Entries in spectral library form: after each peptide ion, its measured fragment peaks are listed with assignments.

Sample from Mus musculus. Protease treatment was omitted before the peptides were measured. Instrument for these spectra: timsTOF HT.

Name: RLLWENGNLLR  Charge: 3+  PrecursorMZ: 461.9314
383.276, 100 <b3>
569.353, 65 <b4>
355.280, 61 <a3>
572.354, 51 <y5>
686.395, 45 <y6>
669.366, 27 <y6-NH3>
698.396, 26 <b5>
541.360, 24 <a4>
798.416, 21 <y7-NH3>
515.331, 15 <y4>
780.400, 14
652.339, 14
288.200, 13 <y2>
391.105, 12
401.289, 12 <y3>
670.402, 11 <a5>
452.297, 10
414.606, 10
781.388, 10
815.433, 9 <y7>
812.439, 8 <b6>
343.086, 8
797.430, 7 <y7-H2O>
332.110, 7
242.148, 7
573.347, 6
414.618, 6
552.321, 6 <b4-NH3>
354.538, 6
411.272, 6
448.184, 5
750.394, 5
392.069, 5
385.283, 5
700.409, 5
314.491, 5
340.590, 5
451.251, 5
212.589, 5
277.677, 5
P(correct): 99%

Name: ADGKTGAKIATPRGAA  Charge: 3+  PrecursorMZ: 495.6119
471.265, 100 <y5>
643.357, 86 <y7>
557.319, 57 <y12 2+>
434.582, 50
643.347, 45
354.177, 36 <b4-H2O>
283.136, 35
471.744, 35
390.550, 31
649.891, 31 <y14 2+>
756.439, 30 <y8>
471.933, 29 <y15 3+>
616.272, 29
602.301, 28
427.583, 27
601.302, 27 <b7>
314.180, 26
442.250, 26
854.202, 25
465.896, 25
520.727, 24
481.263, 24
402.637, 23
402.122, 23
729.407, 23
313.149, 23
407.744, 22
473.237, 22 <b5>
498.912, 22
572.320, 22 <y6>
472.606, 22
644.384, 22
598.723, 22
673.044, 22
471.239, 21
530.256, 21 <b6>
359.149, 21
415.224, 20
486.738, 20
486.306, 20
P(correct): 99%

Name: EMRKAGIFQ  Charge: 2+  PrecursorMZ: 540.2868
453.255, 100
786.428, 75 <b7>
758.434, 59 <a7>
531.778, 48 <prec-NH3 2+>
933.495, 47 <b8>
531.282, 39 <prec-H2O 2+>
444.249, 38
379.720, 34
294.143, 33 <y2>
905.503, 29 <a8>
673.346, 27 <b6>
370.715, 26
467.253, 18 <b8 2+>
616.323, 16 <b5>
820.416, 15
458.244, 14 <b8-H2O 2+>
388.733, 11
384.711, 11 <b7-H2O 2+>
915.482, 11 <b8-H2O>
545.286, 11 <b4>
475.768, 10 <y8 2+>
476.258, 9
388.209, 8
453.276, 8
769.409, 8 <b7-NH3>
518.276, 7
768.425, 7 <b7-H2O>
430.746, 6
629.399, 6
785.441, 5
590.324, 5
588.330, 5 <a5>
277.115, 5 <y2-NH3>
402.207, 5
784.374, 5
646.356, 5 <y6-NH3>
517.779, 5
645.349, 4 <a6>
453.264, 4
523.771, 4
P(correct): 99%